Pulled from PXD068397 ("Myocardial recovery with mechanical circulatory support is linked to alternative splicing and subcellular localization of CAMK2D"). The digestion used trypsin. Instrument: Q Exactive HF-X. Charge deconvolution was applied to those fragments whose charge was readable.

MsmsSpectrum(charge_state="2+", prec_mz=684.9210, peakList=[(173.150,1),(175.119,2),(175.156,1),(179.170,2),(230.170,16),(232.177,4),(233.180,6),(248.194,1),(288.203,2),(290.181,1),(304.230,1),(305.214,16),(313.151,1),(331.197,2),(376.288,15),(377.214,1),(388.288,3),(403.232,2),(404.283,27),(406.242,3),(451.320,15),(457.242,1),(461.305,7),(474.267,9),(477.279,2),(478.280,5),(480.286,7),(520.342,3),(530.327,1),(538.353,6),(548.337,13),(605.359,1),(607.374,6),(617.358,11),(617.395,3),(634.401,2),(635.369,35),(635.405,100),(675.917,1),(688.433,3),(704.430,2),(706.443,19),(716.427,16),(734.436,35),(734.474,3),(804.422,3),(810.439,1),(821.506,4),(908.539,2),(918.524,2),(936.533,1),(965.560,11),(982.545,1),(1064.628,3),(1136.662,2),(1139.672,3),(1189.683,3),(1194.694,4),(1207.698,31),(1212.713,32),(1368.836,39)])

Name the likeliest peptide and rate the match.
(tmtpro)-VGSSVPSK(tmtpro)
Confidence: 0.99
Could also be: none found

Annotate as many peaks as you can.
y1 at 451.320 | y2 at 538.353 | y3 at 635.405 | y4 at 734.474 | y5 at 821.506 | y6 at 908.539 | y7 at 965.560 | b1 at 404.283 | b2 at 461.305 | b3 at 548.337 | b4 at 635.369 | b5 at 734.436 | b7 at 918.524 | y3-H2O at 617.395 | b3-H2O at 530.327 | b4-H2O at 617.358 | b5-H2O at 716.427 | a1 at 376.288 | a3 at 520.342 | a4 at 607.374 | a5 at 706.443 | precursor-H2O++ at 675.917 | precursor at 1368.836 | tag ion at 305.214

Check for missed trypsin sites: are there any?
No site was missed.

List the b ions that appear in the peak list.
b1, b2, b3, b4, b5 and b7.

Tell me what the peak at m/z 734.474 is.
The peak at m/z 734.474 is the ion y4, which here means the last 4 residues (VPSK), charge 1+.

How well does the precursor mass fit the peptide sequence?
Expected m/z 684.9208; deviation +0.4 ppm.